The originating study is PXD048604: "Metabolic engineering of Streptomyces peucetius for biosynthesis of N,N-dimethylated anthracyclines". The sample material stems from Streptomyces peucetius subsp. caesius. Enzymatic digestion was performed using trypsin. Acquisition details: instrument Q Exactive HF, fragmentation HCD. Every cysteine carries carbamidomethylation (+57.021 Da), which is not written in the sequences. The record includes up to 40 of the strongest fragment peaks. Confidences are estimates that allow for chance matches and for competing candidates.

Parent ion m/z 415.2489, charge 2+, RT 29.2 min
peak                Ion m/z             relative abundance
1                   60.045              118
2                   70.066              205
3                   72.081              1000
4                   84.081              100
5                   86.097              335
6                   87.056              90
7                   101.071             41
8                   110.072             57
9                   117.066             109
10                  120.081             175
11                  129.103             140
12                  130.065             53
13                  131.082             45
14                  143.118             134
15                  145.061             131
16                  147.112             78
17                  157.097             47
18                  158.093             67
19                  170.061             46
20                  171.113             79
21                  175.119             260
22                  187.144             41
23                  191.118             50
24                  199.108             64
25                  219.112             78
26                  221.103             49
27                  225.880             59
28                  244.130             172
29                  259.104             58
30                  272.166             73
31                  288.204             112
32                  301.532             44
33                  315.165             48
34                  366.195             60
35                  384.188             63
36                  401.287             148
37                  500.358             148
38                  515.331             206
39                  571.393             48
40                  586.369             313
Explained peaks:
m/z 175.12: y1 +R
m/z 288.20: y2 +L
m/z 401.29: y3 +L
m/z 500.36: y4 +V
m/z 571.39: y5 +A
m/z 145.06: b2 +SG
m/z 259.10: b3 +N
m/z 158.09: y1-17
m/z 60.05: a1
m/z 117.07: a2
m/z 143.12: AV-28 internal
m/z 171.11: AV internal
m/z 72.08: imm. V
m/z 86.10: imm. L/I
m/z 87.06: imm. N
Likeliest peptide: SGNAVLLR
Confidence: likely
Alternative assignments: SGVAVQLR (unlikely)
Precursor neutral mass: 828.483 Da